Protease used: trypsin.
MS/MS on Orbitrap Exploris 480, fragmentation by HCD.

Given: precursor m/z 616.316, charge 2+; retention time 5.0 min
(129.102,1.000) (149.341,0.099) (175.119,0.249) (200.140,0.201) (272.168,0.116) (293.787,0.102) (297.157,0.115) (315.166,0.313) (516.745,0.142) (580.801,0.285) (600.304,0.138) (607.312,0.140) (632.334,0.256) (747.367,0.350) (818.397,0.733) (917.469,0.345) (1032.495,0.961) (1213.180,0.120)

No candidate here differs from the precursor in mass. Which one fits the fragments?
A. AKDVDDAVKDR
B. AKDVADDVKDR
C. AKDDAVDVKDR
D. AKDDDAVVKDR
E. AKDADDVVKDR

B, peptide AKDVADDVKDR. The b and y ion matches total 8 for A, 11 for B, 9 for C, 7 for D and 7 for E.

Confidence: confident, 99%
Interpreted peaks: 175.119 (y1), 200.140 (b2), 297.157 (b3-H2O), 315.166 (b3), 516.745 (y9++), 580.801 (y10++), 600.304 (b6), 607.312 (precursor-H2O++), 632.334 (y5), 747.367 (y6), 818.397 (y7), 917.469 (y8), 1032.495 (y9)